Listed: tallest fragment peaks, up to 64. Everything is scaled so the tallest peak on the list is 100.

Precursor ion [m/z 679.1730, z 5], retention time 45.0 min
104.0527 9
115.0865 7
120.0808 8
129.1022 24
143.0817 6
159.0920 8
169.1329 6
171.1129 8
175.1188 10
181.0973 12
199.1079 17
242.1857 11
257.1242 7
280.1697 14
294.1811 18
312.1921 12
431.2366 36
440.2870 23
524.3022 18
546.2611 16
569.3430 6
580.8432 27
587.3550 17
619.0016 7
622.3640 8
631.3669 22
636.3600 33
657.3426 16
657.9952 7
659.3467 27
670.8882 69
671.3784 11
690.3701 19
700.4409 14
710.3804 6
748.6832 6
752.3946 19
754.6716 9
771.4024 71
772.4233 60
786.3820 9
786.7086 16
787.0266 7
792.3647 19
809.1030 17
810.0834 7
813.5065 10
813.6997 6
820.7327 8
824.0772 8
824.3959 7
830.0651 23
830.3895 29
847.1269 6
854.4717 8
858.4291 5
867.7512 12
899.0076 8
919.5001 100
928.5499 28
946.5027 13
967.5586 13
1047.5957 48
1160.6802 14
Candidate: AANIGKPTTLIGWVDSVRDHGGVIFIDLRDR
ID confidence: 0.90
Other possibilities: none found
Modified residues: none
Elemental formula: C151H243N45O44
Calculated mass: 3390.8161 Da
Precursor mass error: +3.7 ppm
Explained intensity: 36%
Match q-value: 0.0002
Fragment ions: y16-NH3 2+ at 919.5001; y20 3+ at 771.4024; y8 at 1047.5957; y19 3+ at 752.3946; y18 3+ at 690.3701; y8 2+ at 524.3022; y21 3+ at 809.1030; y17 3+ at 657.3426; y4 2+ at 280.1697; y25 3+ at 946.5027; b10 at 967.5586; y1 at 175.1188; b9 at 854.4717; immonium W at 159.0920; immonium F at 120.0808; a2 at 115.0865; b3 at 257.1242; y16 3+ at 619.0016; b2 at 143.0817; b12 2+ at 569.3430

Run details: Source species: Akkermansia muciniphila ATCC BAA-835. Cleaved with trypsin. Spectra were acquired by HCD fragmentation; the instrument was Orbitrap Exploris 480.